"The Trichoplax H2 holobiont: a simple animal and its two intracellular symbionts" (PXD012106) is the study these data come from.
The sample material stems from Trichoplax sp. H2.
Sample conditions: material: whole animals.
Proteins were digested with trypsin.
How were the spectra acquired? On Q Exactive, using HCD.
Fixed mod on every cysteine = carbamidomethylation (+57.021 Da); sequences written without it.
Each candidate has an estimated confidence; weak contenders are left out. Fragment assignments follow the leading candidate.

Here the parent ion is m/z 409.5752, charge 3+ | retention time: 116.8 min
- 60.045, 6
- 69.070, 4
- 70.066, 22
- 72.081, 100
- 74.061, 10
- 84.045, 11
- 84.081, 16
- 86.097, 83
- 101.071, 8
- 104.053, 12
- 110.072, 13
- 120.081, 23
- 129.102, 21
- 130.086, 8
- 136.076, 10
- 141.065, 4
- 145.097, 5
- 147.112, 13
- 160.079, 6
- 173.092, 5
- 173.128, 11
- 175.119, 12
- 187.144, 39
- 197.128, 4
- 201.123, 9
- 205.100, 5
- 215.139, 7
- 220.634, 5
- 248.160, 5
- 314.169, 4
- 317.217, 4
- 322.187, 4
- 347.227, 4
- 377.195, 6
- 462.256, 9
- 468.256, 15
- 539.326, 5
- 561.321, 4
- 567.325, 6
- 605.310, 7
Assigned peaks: y1 +K at 147.112, y1^2+ at 74.061, y2 +T at 248.160, y3 +V at 347.227, y4 +D at 462.256, y5 +V at 561.321, b4 at 468.256, b5 +V at 567.325, y1-18 at 129.102, y1-17 at 130.086, y6-17^2+ at 322.187, a5 at 539.326, internal-VVD at 314.169, imm P at 70.066, imm V at 72.081, imm K-17 at 84.081
Potential peptides: {"DRPVVVVDVTK": "99%"}
Chemical formula: C54H95N15O17
Intensity explained: 45%
Bond coverage: 7 of 10